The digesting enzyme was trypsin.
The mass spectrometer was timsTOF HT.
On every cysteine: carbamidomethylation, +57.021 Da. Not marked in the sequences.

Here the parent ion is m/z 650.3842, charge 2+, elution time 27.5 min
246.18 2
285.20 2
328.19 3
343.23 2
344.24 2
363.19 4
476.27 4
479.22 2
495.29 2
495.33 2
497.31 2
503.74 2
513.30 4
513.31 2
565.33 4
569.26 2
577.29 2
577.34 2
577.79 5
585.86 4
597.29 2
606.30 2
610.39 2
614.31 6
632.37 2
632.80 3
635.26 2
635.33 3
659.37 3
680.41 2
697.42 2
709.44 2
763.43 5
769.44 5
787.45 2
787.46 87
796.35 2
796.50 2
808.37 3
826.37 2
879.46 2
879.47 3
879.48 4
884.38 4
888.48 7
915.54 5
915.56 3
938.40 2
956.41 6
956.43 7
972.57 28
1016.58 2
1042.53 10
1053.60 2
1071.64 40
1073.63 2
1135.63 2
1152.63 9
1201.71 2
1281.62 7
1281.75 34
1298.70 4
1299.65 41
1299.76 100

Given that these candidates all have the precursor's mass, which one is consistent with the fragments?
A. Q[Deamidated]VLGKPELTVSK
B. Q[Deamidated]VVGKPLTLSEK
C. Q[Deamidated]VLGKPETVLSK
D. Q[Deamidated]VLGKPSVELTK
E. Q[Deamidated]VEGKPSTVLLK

The answer is B.

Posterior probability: 0.99
Fragment annotation: {"internal-VGK": 285.20, "b3": 328.19, "y3": 363.19, "y4": 476.27, "b5-18": 495.29, "b5": 513.30, "y11^2": 585.86, "y7-18": 769.44, "y7": 787.46, "y8": 915.56, "y9": 972.57, "y10": 1071.64, "b11-18": 1135.63, "prec": 1299.76}